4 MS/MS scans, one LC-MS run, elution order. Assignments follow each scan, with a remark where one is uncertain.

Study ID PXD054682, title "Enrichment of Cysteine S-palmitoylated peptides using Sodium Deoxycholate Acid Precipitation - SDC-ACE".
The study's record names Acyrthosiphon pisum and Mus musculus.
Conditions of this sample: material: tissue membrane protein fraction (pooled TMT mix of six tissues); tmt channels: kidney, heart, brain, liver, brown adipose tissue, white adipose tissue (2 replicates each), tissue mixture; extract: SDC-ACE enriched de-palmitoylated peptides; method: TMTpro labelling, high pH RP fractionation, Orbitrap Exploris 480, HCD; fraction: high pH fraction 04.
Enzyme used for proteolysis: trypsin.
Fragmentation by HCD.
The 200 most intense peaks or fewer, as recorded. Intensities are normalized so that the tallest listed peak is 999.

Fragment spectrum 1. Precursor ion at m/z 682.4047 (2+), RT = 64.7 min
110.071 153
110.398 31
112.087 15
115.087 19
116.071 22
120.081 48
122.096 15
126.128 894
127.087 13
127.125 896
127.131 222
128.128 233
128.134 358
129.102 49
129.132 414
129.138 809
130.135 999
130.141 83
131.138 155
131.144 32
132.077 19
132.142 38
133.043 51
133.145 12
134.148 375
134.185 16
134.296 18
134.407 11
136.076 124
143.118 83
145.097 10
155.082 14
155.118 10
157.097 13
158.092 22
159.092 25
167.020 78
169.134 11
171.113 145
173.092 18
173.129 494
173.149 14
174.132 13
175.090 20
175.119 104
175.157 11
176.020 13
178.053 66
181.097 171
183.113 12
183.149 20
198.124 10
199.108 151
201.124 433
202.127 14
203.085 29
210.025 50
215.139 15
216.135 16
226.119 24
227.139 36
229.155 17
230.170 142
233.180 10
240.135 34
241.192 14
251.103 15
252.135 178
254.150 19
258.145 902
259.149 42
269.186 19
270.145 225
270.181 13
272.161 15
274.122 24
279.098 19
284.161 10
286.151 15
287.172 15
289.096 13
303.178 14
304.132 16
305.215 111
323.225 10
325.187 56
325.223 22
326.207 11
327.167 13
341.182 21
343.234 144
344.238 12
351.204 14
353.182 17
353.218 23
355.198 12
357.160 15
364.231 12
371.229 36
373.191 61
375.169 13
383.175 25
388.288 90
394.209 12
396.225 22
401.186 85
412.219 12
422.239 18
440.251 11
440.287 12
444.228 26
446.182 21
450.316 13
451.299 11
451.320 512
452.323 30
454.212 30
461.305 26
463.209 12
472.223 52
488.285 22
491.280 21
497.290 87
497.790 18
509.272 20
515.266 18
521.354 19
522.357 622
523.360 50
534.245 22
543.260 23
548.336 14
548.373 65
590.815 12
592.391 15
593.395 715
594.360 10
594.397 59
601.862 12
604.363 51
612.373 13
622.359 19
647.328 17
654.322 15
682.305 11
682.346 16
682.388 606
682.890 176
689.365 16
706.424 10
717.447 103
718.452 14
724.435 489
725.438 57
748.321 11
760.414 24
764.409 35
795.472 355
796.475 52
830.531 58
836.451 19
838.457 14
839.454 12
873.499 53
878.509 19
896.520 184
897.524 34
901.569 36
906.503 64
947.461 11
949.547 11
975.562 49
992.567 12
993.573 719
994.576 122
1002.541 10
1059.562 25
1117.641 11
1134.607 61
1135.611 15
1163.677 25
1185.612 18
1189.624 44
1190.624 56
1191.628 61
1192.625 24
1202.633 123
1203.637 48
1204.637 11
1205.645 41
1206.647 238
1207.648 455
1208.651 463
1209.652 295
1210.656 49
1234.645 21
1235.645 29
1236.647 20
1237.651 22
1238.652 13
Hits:
  TVGLPTAMAAK[TMTpro] (confidence 0.99)
Precursor error: +6.1 ppm; Share of listed intensity explained: 70%; Source protein: Alpha-aminoadipic semialdehyde synthase, mitochondrial (Aass, Q99K67); Location: 873-883; Species: Mus musculus
Peak annotations:
mz,ion
451.320,y1
522.357,y2
593.395,y3
724.435,y4
795.472,y5
896.520,y6
993.573,y7
497.290,y7 2+
1163.677,y9
201.124,b2
258.145,b3
371.229,b4
706.424,y4-H2O
878.509,y6-H2O
440.251,y6-NH3 2+
975.562,y7-H2O
488.285,y7-H2O 2+
183.113,b2-H2O
240.135,b3-H2O
353.218,b4-H2O
622.359,b7-H2O
173.129,a2
343.234,a4
129.102,int. VG-CO
143.118,int. GL-CO
145.097,int. TA-CO
155.082,int. TA-H2O
157.097,int. VG
171.113,int. GL
173.092,int. TA
175.090,int. AM-CO
181.097,int. PT-H2O
199.108,int. PT
203.085,int. AM
252.135,int. PTA-H2O
270.145,int. PTA
270.181,int. VGL
274.122,int. AMA
304.132,int. TAM
375.169,int. TAMA
401.186,int. PTAM
472.223,int. PTAMA
543.260,int. PTAMAA
305.215,cleaved tag
126.128,reporter
127.125,reporter
127.131,reporter
128.128,reporter
128.134,reporter
129.132,reporter
129.138,reporter
130.135,reporter
130.141,reporter
131.138,reporter
131.144,reporter
132.142,reporter
133.145,reporter
134.148,reporter
174.132,a2 isotope
202.127,b2 isotope
259.149,b3 isotope
344.238,a4 isotope
452.323,y1 isotope
497.790,y7 2+ isotope
523.360,y2 isotope
594.397,y3 isotope
725.438,y4 isotope
796.475,y5 isotope
897.524,y6 isotope
994.576,y7 isotope

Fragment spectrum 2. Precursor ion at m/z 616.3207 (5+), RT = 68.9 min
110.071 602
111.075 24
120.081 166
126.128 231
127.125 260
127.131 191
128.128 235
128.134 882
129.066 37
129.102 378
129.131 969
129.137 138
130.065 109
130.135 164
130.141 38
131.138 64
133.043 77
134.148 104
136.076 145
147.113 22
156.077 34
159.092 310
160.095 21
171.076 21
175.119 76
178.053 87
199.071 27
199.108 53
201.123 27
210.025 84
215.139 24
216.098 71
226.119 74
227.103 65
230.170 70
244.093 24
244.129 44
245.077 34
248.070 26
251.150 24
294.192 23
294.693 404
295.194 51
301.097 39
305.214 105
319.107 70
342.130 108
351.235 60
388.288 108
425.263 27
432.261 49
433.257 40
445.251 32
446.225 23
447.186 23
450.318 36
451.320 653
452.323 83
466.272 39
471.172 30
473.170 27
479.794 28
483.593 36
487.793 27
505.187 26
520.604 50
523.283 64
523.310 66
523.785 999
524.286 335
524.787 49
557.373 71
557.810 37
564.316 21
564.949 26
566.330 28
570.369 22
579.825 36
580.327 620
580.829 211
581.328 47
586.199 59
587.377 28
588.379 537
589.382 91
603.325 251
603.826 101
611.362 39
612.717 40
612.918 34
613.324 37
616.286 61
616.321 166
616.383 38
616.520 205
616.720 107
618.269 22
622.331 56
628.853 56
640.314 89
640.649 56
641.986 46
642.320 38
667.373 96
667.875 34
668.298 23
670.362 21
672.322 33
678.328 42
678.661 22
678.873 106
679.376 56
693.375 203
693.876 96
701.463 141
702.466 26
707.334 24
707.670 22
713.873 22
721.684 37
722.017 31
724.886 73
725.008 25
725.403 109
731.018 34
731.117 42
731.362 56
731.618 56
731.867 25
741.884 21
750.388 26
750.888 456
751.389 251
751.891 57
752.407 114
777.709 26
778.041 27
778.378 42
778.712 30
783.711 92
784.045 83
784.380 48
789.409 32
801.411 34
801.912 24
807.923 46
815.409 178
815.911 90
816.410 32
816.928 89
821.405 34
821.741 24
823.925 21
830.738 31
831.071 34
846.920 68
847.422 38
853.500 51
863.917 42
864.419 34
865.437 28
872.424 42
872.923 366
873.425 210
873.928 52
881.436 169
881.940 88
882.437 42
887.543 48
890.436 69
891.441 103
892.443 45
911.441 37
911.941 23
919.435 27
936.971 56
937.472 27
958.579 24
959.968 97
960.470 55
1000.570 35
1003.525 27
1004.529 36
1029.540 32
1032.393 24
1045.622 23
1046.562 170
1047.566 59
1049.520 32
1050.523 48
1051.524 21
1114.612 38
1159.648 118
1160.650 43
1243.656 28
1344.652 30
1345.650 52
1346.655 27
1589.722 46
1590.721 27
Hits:
  RIPMEDIPEDEDK[TMTpro]C[Carbamidomethyl]SAWLHK[TMTpro] (confidence 0.85)
Precursor error: +2.1 ppm; Share of listed intensity explained: 43%; Source protein: 1-acyl-sn-glycerol-3-phosphate acyltransferase delta (Agpat4, Q8K4X7); Location: 257-276; Species: Mus musculus
Peak annotations:
mz,ion
451.320,y1
588.379,y2
294.693,y2 2+
701.463,y3
351.235,y3 2+
887.543,y4
958.579,y5
479.794,y5 2+
1045.622,y6
523.310,y6 2+
603.325,y7 2+
936.971,b13 2+
678.328,b14 3+
707.334,b15 3+
731.018,b16 3+
830.738,b18 3+
570.369,y2-H2O
175.119,b3-H2O 2+
612.717,parent-H2O 5+
612.918,parent-NH3 5+
616.321,parent 5+
301.097,int. C[Carbamidomethyl]SA-H2O
319.107,int. C[Carbamidomethyl]SA
342.130,int. PED
471.172,int. PEDE
473.170,int. PMED
505.187,int. C[Carbamidomethyl]SAW
586.199,int. PEDED
110.071,imm. H
133.043,imm. C(cam)
159.092,imm. W
305.214,cleaved tag
126.128,reporter
127.125,reporter
127.131,reporter
128.128,reporter
128.134,reporter
129.131,reporter
129.137,reporter
130.135,reporter
130.141,reporter
131.138,reporter
134.148,reporter
111.075,imm. H isotope
160.095,imm. W isotope
295.194,y2 2+ isotope
452.323,y1 isotope
589.382,y2 isotope
603.826,y7 2+ isotope
616.520,parent 5+ isotope
616.720,parent 5+ 2nd isotope
678.661,b14 3+ isotope
702.466,y3 isotope
707.670,b15 3+ isotope
831.071,b18 3+ isotope
937.472,b13 2+ isotope

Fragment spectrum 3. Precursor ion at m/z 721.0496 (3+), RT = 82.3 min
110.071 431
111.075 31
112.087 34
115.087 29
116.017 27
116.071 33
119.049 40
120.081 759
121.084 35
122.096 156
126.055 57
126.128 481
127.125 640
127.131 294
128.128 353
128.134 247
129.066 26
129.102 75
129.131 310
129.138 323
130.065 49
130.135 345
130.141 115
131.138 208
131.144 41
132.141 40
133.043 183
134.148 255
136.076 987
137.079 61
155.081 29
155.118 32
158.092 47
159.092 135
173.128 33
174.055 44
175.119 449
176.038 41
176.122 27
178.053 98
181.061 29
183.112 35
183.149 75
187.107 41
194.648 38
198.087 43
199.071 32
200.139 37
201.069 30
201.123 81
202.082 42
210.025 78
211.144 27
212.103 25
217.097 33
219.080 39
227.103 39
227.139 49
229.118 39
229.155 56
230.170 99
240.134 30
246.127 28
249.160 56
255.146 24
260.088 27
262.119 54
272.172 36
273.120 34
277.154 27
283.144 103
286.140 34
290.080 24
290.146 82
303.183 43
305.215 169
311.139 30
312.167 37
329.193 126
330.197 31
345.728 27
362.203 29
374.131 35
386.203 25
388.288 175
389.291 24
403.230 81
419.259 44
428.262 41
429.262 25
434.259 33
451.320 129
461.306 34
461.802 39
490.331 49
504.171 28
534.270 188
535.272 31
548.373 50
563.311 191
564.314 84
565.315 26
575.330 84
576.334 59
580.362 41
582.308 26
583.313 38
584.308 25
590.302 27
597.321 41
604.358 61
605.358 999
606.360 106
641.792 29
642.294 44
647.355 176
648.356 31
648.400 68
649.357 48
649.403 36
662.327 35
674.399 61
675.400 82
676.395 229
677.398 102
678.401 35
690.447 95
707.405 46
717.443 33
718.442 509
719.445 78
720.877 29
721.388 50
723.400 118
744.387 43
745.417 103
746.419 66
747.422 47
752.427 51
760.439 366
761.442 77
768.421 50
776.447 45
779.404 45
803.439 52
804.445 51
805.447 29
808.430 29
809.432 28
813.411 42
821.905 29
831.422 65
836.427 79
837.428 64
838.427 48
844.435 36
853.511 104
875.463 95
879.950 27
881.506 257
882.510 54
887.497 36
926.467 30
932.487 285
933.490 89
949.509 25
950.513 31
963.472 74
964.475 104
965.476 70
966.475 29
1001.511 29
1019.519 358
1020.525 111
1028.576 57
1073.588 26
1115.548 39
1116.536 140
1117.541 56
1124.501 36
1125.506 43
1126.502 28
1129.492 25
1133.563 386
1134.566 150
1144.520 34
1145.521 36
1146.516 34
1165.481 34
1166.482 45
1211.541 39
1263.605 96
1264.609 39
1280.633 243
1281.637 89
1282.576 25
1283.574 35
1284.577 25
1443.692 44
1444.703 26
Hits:
  K[TMTpro]GDIYFNSGDLLMIDR (confidence 0.70)
  [TMTpro]-KGDIYFNSGDLLMIDR (confidence 0.25)
Same sequence; the site is what is uncertain.
Source protein: Long-chain fatty acid transport protein 2 (Slc27a2, O35488); Location: 456-471; Species: Mus musculus
Peak annotations for the leading candidate:
mz,ion
175.119,y1
290.146,y2
403.230,y3
534.270,y4
647.355,y5
760.439,y6
875.463,y7
932.487,y8
1019.519,y9
1133.563,y10
1280.633,y11
1443.692,y12
490.331,b2
605.358,b3
303.183,b3 2+
718.442,b4
881.506,b5
1028.576,b6
879.950,b13 2+
158.092,y1-NH3
273.120,y2-NH3
386.203,y3-NH3
1001.511,y9-H2O
1115.548,y10-H2O
1116.536,y10-NH3
1263.605,y11-NH3
690.447,a4
853.511,a5
201.123,int. DI-CO
202.082,int. NS
229.118,int. DI
249.160,int. IY-CO
260.088,int. SGD
262.119,int. FN
277.154,int. IY
283.144,int. YF-CO
286.140,int. GDI
311.139,int. YF
374.131,int. NSGD
112.087,imm. R-NH3
120.081,imm. F
136.076,imm. Y
305.215,cleaved tag
126.128,reporter
127.125,reporter
127.131,reporter
128.128,reporter
128.134,reporter
129.131,reporter
129.138,reporter
130.135,reporter
130.141,reporter
131.138,reporter
131.144,reporter
132.141,reporter
134.148,reporter
121.084,imm. F isotope
137.079,imm. Y isotope
176.122,y1 isotope
535.272,y4 isotope
606.360,b3 isotope
648.356,y5 isotope
719.445,b4 isotope
761.442,y6 isotope
882.510,b5 isotope
933.490,y8 isotope
1020.525,y9 isotope
1117.541,y10-NH3 isotope
1134.566,y10 isotope
1264.609,y11-NH3 isotope
1281.637,y11 isotope
1444.703,y12 isotope

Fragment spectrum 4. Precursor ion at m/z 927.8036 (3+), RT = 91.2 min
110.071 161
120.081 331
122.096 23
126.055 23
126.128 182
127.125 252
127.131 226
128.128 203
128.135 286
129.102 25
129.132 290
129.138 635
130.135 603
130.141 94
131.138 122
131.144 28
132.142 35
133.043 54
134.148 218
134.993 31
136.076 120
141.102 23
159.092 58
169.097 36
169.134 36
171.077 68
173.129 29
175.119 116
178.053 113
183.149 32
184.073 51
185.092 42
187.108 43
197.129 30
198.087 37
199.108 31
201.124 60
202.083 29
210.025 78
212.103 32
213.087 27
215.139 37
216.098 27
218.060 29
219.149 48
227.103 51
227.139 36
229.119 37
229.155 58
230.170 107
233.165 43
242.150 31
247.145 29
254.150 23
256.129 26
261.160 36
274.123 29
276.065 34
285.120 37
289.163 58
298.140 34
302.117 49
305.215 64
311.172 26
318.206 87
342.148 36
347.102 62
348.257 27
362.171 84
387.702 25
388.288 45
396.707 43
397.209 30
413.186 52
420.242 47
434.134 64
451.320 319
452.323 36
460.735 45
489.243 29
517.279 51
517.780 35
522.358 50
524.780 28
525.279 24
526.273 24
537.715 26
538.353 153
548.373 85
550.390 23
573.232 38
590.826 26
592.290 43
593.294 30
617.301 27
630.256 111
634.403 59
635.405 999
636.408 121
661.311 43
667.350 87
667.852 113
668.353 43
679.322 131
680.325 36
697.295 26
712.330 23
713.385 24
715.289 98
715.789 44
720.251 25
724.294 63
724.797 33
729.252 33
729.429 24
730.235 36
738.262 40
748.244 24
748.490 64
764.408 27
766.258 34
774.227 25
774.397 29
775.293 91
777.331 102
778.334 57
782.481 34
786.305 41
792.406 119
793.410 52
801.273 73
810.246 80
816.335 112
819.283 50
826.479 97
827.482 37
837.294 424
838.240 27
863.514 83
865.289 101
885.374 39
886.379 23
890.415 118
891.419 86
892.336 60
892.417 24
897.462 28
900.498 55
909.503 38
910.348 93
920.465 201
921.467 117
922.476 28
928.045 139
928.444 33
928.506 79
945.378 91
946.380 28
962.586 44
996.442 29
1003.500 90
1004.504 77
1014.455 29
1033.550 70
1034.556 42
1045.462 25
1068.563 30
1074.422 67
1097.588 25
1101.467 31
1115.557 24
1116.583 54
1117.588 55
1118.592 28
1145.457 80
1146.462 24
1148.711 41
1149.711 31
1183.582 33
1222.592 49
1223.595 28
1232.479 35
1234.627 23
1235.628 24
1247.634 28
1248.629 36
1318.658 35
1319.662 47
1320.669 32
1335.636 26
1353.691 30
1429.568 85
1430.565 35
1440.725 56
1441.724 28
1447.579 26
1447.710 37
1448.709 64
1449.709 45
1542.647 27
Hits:
  [TMTpro]-N[Deamidated]GDSLQLSNVEAMLILC[Carbamidomethyl]QAENR picked at isotope +1 (confidence 0.50)
Peak annotations:
mz,ion
175.119,y1
289.163,y2
489.243,y4
617.301,y5
777.331,y6
890.415,y7
1003.500,y8
1116.583,y9
1247.634,y10
1318.658,y11
1447.710,y12
420.242,b1
592.290,b3
679.322,b4
792.406,b5
920.465,b6
1033.550,b7
1234.627,b9
661.311,b4-H2O
774.397,b5-H2O
764.408,a5
133.043,imm. C(cam)
305.215,cleaved tag
126.128,reporter
127.125,reporter
127.131,reporter
128.128,reporter
128.135,reporter
129.132,reporter
129.138,reporter
130.135,reporter
130.141,reporter
131.138,reporter
131.144,reporter
132.142,reporter
134.148,reporter
593.294,b3 isotope
680.325,b4 isotope
778.334,y6 isotope
793.410,b5 isotope
891.419,y7 isotope
892.417,y7 2nd isotope
921.467,b6 isotope
922.476,b6 2nd isotope
1004.504,y8 isotope
1034.556,b7 isotope
1117.588,y9 isotope
1118.592,y9 2nd isotope
1235.628,b9 isotope
1248.629,y10 isotope
1319.662,y11 isotope
1320.669,y11 2nd isotope
1448.709,y12 isotope
1449.709,y12 2nd isotope